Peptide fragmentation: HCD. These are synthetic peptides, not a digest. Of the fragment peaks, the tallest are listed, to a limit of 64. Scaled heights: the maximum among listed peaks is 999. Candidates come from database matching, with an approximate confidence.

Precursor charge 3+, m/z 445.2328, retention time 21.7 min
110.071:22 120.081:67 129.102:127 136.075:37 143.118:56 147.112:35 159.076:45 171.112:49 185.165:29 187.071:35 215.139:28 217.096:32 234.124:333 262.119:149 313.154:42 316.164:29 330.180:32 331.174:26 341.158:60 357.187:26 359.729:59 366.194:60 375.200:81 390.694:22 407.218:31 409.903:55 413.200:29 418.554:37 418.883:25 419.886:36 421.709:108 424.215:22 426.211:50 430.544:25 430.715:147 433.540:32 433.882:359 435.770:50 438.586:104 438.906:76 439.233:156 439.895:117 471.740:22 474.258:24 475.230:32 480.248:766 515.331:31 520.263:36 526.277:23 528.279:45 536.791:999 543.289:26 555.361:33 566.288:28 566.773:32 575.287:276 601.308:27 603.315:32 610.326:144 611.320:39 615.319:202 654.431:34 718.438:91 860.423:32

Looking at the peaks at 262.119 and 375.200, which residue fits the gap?
A difference of 113.081 is observed; it matches leucine or isoleucine (L/I), residue mass 113.084.

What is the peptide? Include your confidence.
1. NFIVEQKENGR 0.99

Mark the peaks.
120.081 is F immonium, 234.124 is a2, 262.119 is b2, 366.194 is y6++, 375.200 is b3, 407.218 is y10+++, 421.709 is y7-H2O++, 430.715 is y7++, 439.233 is precursor-H2O+++, 471.740 is y8-NH3++, 475.230 is y4, 480.248 is y8++, 528.279 is y9-NH3++, 536.791 is y9++, 603.315 is b5, 610.326 is y10++, 860.423 is y7